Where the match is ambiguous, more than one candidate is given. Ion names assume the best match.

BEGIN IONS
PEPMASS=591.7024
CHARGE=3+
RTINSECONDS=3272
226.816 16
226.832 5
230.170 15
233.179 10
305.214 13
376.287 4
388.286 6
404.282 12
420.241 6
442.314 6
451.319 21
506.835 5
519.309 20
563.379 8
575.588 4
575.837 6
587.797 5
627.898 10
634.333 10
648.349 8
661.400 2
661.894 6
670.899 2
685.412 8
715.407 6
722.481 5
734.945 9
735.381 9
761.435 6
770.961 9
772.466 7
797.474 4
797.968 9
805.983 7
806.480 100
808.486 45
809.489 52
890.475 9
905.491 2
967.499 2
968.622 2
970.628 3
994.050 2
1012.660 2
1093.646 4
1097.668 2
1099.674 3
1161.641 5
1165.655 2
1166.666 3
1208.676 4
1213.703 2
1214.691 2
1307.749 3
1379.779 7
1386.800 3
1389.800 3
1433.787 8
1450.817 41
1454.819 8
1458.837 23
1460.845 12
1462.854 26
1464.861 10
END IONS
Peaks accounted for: y1 at 451.319, y2(2+) at 442.314, y3 at 1012.660, y3(2+) at 506.835, y4(2+) at 563.379, y5(2+) at 627.898, y6(2+) at 685.412, b1 at 404.282, b2 at 519.309, b3 at 648.349, b4 at 761.435, b5 at 890.475, b6(2+) at 661.894, a1 at 376.287, tag ion at 305.214
Best hit: [TMTpro]-VDELEK[TMTpro]K[TMTpro] [0.99]
Modifications: a TMTpro tag on the N-terminus, a TMTpro tag on K6 and a TMTpro tag on K7
Elemental formula: C61[13C]21H140N12[15N]6O23
Calculated monoisotopic mass: 1772.0865 Da
Precursor error: -0.7 ppm
Cleavages seen: 6 of 6
Organism: Bdellovibrio bacteriovorus
Precursor neutral mass: 1772.085 Da
Order not fixed by the main ion series: none

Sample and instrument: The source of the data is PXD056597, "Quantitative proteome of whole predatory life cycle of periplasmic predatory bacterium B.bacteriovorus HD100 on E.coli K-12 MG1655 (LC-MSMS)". Sample: Bdellovibrio bacteriovorus HD100. Conditions of this sample: strain: HD100 and K-12 MG1655; material: cell pellet; genotype: wild type; medium: Ca/HEPES buffer. For digestion, trypsin was used. Acquired on Orbitrap Fusion Lumos.